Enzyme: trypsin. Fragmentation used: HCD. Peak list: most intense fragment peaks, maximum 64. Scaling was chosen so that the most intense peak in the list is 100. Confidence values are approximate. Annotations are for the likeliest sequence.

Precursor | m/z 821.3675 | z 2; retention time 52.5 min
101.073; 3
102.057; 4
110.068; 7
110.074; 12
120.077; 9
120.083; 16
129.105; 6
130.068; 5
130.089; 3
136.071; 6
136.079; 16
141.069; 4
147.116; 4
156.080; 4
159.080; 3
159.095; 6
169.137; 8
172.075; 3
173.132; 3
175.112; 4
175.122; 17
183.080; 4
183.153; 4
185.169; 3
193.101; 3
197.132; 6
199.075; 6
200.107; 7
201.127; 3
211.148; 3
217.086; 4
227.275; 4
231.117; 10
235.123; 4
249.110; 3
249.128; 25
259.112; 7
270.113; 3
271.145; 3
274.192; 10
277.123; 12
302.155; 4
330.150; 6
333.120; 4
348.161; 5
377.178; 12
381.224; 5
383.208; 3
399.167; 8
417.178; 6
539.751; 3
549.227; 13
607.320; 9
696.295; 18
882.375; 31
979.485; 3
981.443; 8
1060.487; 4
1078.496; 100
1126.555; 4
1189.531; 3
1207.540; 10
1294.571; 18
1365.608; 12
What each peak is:
| m/z | ion |
|---|---|
| 377.18 | y3+ +SDR |
| 549.23 | y5+ +GD |
| 696.30 | y6+ +F |
| 882.38 | y7+ +W |
| 981.44 | y8+ +V |
| 1078.50 | y9+ +P |
| 539.75 | y9++ |
| 1207.54 | y10+ +E |
| 1294.57 | y11+ +S |
| 1365.61 | y12+ +A |
| 1060.49 | y9-H2O+ |
| 1189.53 | y10-H2O+ |
| 417.18 | b4-H2O+ |
| 383.21 | int. PVW |
Likeliest peptide: EFASEPVWFGDSDR
Estimated confidence: firm
Runners-up: -
PTMs: none; Molecular formula: C74H100N18O25; Precursor error: +5.9 ppm; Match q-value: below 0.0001